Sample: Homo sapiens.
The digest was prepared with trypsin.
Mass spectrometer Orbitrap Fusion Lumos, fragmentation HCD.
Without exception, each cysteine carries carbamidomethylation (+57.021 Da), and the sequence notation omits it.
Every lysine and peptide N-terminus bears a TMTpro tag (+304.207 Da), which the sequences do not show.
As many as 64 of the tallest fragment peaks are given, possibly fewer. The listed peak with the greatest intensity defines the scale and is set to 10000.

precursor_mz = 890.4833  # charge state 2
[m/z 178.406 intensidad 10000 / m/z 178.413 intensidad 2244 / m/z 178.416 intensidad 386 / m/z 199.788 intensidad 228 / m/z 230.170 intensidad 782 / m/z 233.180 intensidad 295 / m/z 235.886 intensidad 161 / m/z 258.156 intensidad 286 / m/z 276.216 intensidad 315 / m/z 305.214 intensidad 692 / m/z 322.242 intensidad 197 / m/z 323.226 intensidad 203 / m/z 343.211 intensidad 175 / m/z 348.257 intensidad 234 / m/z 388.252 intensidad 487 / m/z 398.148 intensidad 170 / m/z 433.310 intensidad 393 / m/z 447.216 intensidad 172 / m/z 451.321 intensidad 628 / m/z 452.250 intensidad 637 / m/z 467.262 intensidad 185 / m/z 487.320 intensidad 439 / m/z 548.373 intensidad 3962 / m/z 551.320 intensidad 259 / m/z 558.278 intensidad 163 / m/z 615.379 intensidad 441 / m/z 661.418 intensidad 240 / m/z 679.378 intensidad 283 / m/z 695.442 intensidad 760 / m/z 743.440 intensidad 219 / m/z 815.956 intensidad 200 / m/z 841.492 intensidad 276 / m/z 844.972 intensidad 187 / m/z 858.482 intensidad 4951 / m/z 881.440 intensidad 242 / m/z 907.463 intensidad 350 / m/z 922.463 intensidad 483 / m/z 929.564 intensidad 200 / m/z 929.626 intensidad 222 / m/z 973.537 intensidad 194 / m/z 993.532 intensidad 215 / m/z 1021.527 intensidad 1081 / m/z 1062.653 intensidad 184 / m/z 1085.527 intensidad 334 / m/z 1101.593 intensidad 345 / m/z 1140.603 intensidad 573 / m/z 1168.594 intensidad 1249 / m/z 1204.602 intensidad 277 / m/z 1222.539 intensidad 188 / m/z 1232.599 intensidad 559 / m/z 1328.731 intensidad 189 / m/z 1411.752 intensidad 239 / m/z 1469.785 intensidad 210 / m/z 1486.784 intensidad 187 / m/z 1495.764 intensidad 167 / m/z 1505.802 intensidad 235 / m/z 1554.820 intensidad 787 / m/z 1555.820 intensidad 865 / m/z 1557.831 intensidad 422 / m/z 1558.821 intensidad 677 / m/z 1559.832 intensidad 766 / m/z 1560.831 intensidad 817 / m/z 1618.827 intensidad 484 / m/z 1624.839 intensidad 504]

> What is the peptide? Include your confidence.
M(ox)VQQDYFPK - 99%

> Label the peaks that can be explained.
858.482 [parent-64^2+] | 548.373 [y2] | 1168.594 [b7-64] | 1021.527 [b6-64] | 695.442 [y3] | 305.214 [cleaved tag] | 452.250 [b1] | 451.321 [y1] | 1232.599 [b7] | 922.463 [b5] | 615.379 [b3-64] | 487.320 [b2-64] | 433.310 [y1-18] | 1101.593 [y6] | 1085.527 [b6] | 679.378 [b3] | 1204.602 [a7] | 551.320 [b2] | 743.440 [b4-64] | 973.537 [y5] | 1328.731 [y8]